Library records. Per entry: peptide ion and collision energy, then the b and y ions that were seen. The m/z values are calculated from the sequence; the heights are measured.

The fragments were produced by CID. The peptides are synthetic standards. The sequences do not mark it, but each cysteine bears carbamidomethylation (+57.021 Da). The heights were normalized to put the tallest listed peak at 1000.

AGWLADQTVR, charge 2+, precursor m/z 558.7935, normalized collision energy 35
175.119   40 y1
274.187   70 y2
315.145   310 b3
375.235   110 y3
428.229   310 b4
494.764   330 y8(2+)
499.266   290 b5
503.294   130 y4
523.275   60 y9(2+)
614.293   50 b6
618.321   500 y5
689.358   1000 y6
742.352   50 b7
802.442   350 y7
843.400   50 b8
942.468   70 b9

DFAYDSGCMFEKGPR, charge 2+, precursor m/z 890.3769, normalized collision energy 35
263.103   80 b2
272.172   20 y2
329.193   160 y3
334.140   130 b3
457.288   240 y4
497.203   30 b4
512.739   20 y8(2+)
541.250   20 y9(2+)
584.766   370 y10(2+)
586.331   160 y5
612.230   60 b5
642.279   170 y11(2+)
699.262   20 b6
723.811   550 y12(2+)
733.399   200 y6
754.795   10 b13(2+)
756.284   20 b7
759.329   570 y13(2+)
832.863   1000 y14(2+)
864.440   190 y7
916.314   30 b8
1024.470   150 y8
1047.355   40 b9
1081.492   320 y9
1168.524   660 y10
1194.423   60 b10
1283.551   440 y11
1323.466   70 b11
1446.614   130 y12
1451.561   20 b12
1508.582   30 b13
1517.651   30 y13

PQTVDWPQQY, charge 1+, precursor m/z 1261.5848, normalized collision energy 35
426.235   50 b4
438.198   20 y3
535.251   870 y4
541.262   130 b5
721.330   1000 y5
727.341   910 b6
824.394   30 b7
836.357   80 y6
935.426   60 y7
952.452   120 b8
1036.473   100 y8
1080.511   830 b9
1164.532   10 y9

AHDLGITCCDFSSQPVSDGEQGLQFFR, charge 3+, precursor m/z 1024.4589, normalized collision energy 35
322.187   50 y2
469.256   170 y3
494.236   10 b5
572.232   30 b10(2+)
597.314   260 y4
598.788   20 y10(2+)
607.320   200 b6
642.304   60 y11(2+)
645.766   40 b11(2+)
689.282   70 b12(2+)
691.839   20 y12(2+)
708.367   80 b7
710.398   70 y5
732.798   30 b13(2+)
740.365   1000 y13(2+)
767.420   360 y6
796.827   200 b14(2+)
804.394   100 y14(2+)
845.353   70 b15(2+)
847.910   60 y15(2+)
868.398   160 b8
891.426   90 y16(2+)
895.478   610 y7
938.404   120 b17(2+)
964.961   100 y17(2+)
995.917   340 b18(2+)
1028.429   10 b9
1081.542   290 y9
1088.949   140 b20(2+)
1102.489   70 y19(2+)
1143.456   120 b10
1152.978   200 b21(2+)
1181.489   110 b22(2+)
1182.505   90 y20(2+)
1196.569   230 y10
1233.028   130 y21(2+)
1238.031   180 b23(2+)
1283.601   640 y11
1289.570   40 y22(2+)
1290.524   160 b11
1302.060   90 b24(2+)
1318.081   50 y23(2+)
1374.623   30 y24(2+)
1375.595   130 b25(2+)
1377.556   110 b12
1382.670   60 y12
1432.137   50 y25(2+)
1449.129   110 b26(2+)
1464.588   100 b13
1479.723   620 y13
1592.647   460 b14
1607.781   40 y14
1694.813   20 y15
1788.768   30 b16
1875.800   20 b17

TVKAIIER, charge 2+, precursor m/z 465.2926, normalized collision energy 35
175.119   40 y1
201.123   70 b2
304.162   30 y2
329.218   30 b3
365.235   1000 y6(2+)
400.255   130 b4
414.769   60 y7(2+)
417.246   130 y3
513.340   40 b5
530.330   280 y4
601.367   590 y5
626.424   10 b6
729.462   370 y6
755.466   20 b7

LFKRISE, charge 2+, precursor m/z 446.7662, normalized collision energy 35
148.060   30 y1
235.092   90 y2
261.160   130 b2
316.690   180 y5(2+)
329.724   20 b5(2+)
348.177   20 y3
373.240   130 b6(2+)
389.255   10 b3
390.224   540 y6(2+)
504.278   200 y4
545.356   70 b4
632.373   1000 y5
658.440   90 b5
745.472   40 b6
779.441   130 y6

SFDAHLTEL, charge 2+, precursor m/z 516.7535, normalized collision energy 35
235.108   260 b2
261.145   120 y2
350.135   90 b3
362.192   70 y3
386.685   30 b7(2+)
421.172   20 b4
451.206   420 b8(2+)
473.237   50 y8(2+)
475.276   50 y4
558.231   80 b5
612.335   50 y5
671.315   140 b6
683.372   100 y6
772.362   600 b7
798.399   880 y7
901.405   1000 b8

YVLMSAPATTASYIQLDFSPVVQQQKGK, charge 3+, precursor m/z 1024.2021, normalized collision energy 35
376.223   20 b3
665.333   40 b6
983.026   20 y17(2+)
1069.068   30 y19(2+)
1119.592   20 y20(2+)
1155.110   20 y21(2+)
1203.637   1000 y22(2+)
1239.155   170 y23(2+)
1245.695   10 y11
1282.671   340 y24(2+)
1348.192   140 y25(2+)
1404.734   110 y26(2+)

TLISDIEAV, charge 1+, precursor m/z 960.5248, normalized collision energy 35
415.255   10 b4
530.282   170 b5
546.277   20 y5
633.309   70 y6
643.366   290 b6
746.393   70 y7
772.409   490 b7
843.446   1000 b8

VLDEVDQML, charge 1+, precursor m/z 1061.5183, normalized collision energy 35
457.229   50 b4
506.228   10 y4
556.298   80 b5
605.296   30 y5
671.325   80 b6
734.339   10 y6
799.383   290 b7
849.366   30 y7
930.424   1000 b8

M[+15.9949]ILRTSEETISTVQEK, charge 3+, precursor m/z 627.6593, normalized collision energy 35
261.127   23 b2
276.155   23 y2
346.185   23 y6(2+)
374.211   23 b3
402.727   34 y7(2+)
404.214   69 y3
424.221   34 b7(2+)
453.251   34 y8(2+)
488.742   138 b8(2+)
503.282   126 y4
517.772   34 y9(2+)
530.312   368 b4
539.266   483 b9(2+)
582.293   115 y10(2+)
595.808   460 b10(2+)
604.330   241 y5
639.324   103 b11(2+)
689.848   34 b12(2+)
691.362   1000 y6
718.392   23 b6
739.382   34 b13(2+)
754.384   23 y13(2+)
803.411   23 b14(2+)
804.446   138 y7
810.926   126 y14(2+)
847.434   57 b7
867.933   80 b15(2+)
905.494   57 y8
976.477   57 b8
1034.536   11 y9
1077.525   92 b9

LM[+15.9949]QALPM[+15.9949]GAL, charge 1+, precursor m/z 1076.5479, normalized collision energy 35
460.222   20 b4
504.249   1000 y5
573.307   60 b5
617.333   90 y6
670.359   10 b6
688.370   40 y7
816.428   70 y8
817.395   90 b7
874.416   70 b8
945.453   460 b9
963.464   10 y9

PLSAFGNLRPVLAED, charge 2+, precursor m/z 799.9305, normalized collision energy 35
263.087   20 y2
298.176   60 b3
334.124   30 y3
369.213   60 b4
447.209   60 y4
478.769   10 b9(2+)
516.282   90 b5
527.296   30 b10(2+)
546.277   10 y5
573.303   40 b6
576.830   90 b11(2+)
633.372   190 b12(2+)
643.330   440 y6
651.346   20 y12(2+)
668.890   470 b13(2+)
687.346   50 b7
694.862   20 y13(2+)
733.412   1000 b14(2+)
751.404   40 y14(2+)
912.515   110 y8
956.531   630 b9
1026.558   110 y9
1083.579   320 y10
1152.652   180 b11
1230.648   190 y11
1265.736   130 b12
1301.685   70 y12
1336.774   90 b13
1388.717   190 y13

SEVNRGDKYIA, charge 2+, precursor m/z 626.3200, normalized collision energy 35
203.139   10 y2
217.082   80 b2
316.150   30 b3
366.202   20 y3
443.723   40 b8(2+)
468.749   20 y8(2+)
494.297   80 y4
518.283   130 y9(2+)
525.254   760 b9(2+)
581.796   1000 b10(2+)
582.804   40 y10(2+)
586.294   100 b5
609.324   20 y5
643.316   20 b6
666.346   20 y6
758.343   220 b7
886.438   300 b8
936.490   20 y8
1035.558   20 y9
1049.501   60 b9